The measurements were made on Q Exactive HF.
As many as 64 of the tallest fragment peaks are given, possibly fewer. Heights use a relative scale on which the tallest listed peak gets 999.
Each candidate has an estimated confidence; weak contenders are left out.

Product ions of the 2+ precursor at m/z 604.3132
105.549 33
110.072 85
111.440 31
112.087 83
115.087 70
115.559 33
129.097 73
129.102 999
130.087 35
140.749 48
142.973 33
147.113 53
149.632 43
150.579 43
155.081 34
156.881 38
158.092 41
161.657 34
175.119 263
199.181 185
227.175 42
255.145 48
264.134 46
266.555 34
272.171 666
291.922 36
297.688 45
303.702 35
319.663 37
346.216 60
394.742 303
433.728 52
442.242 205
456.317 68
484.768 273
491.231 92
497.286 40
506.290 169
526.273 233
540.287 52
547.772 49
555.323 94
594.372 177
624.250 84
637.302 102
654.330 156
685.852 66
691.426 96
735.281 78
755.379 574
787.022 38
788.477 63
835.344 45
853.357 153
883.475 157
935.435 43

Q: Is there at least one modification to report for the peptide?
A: Yes, report phosphorylation on S9.

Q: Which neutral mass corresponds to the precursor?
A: 1206.612 Da, calculated as (m/z − 1.00728) × 2.

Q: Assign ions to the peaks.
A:
175.119 → y1
272.171 → y2
624.250 → y6
853.357 → y8
491.231 → y9 2+
547.772 → y10 2+
227.175 → b2
456.317 → b4
158.092 → y1-NH3
255.145 → y2-NH3
526.273 → y6-H3PO4
654.330 → y7-H3PO4
735.281 → y7-NH3
755.379 → y8-H3PO4
835.344 → y8-H2O
883.475 → y9-H3PO4
442.242 → y9-H3PO4 2+
199.181 → a2
555.323 → precursor-H3PO4 2+
112.087 → imm(R-NH3)

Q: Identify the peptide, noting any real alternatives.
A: LLKTQGAGS(+79.97)PR (secure, 99%)

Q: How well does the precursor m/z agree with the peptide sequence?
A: With a calculated m/z of 604.3134, the error comes to -0.3 ppm.

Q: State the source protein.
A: Dystrobrevin alpha (DTNA, Q9Y4J8), residues 552 to 562.

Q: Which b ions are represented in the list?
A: b2 and b4.